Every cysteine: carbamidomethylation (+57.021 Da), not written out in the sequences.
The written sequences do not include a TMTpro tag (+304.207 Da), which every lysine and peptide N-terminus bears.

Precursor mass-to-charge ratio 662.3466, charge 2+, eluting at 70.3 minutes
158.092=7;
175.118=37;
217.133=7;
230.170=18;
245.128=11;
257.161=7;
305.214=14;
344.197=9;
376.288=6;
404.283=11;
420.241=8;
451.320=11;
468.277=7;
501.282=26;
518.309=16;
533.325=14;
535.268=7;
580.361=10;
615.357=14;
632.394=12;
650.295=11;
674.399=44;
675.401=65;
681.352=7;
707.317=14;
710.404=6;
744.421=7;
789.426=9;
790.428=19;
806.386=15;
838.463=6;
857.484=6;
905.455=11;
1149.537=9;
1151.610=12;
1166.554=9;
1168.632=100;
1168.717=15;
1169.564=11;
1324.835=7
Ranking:
#1 DDN(deam)GVPFVR (99%)
PTMs: deamidation on N3 | Molecular formula: C52[13C]7H91N13[15N]2O19 | Theoretical neutral mass: 1322.6791 Da | Precursor error: -0.4 ppm | Intensity explained: 35% | Backbone bonds with an ion: 6 of 8 | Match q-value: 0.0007 | Taxon: Mus musculus | Measured neutral mass: 1322.679 Da
Peak labels:
158.092=7 y1-NH3;
175.118=37 y1;
217.133=7 unknown;
230.170=18 unknown;
245.128=11 unknown;
257.161=7 y2-NH3;
305.214=14 intact tag;
344.197=9 internal-VPF;
376.288=6 unknown;
404.283=11 unknown;
420.241=8 b1;
451.320=11 unknown;
468.277=7 unknown;
501.282=26 y4-NH3;
518.309=16 y4;
533.325=14 unknown;
535.268=7 b2;
580.361=10 unknown;
615.357=14 unknown;
632.394=12 unknown;
650.295=11 b3;
674.399=44 y6;
675.401=65 unknown;
681.352=7 unknown;
707.317=14 b4;
710.404=6 unknown;
744.421=7 unknown;
789.426=9 y7;
790.428=19 unknown;
806.386=15 b5;
838.463=6 unknown;
857.484=6 unknown;
905.455=11 unknown;
1149.537=9 unknown;
1151.610=12 unknown;
1166.554=9 unknown;
1168.632=100 unknown;
1168.717=15 unknown;
1169.564=11 unknown;
1324.835=7 unknown

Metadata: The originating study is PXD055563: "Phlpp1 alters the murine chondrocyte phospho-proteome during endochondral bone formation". Organism of origin: Mus musculus. Conditions of this sample: material: chondrocytes; extract: total protein (unenriched); fraction: 03. The enzyme used for digestion was trypsin. Analysis was carried out on Orbitrap Fusion Lumos.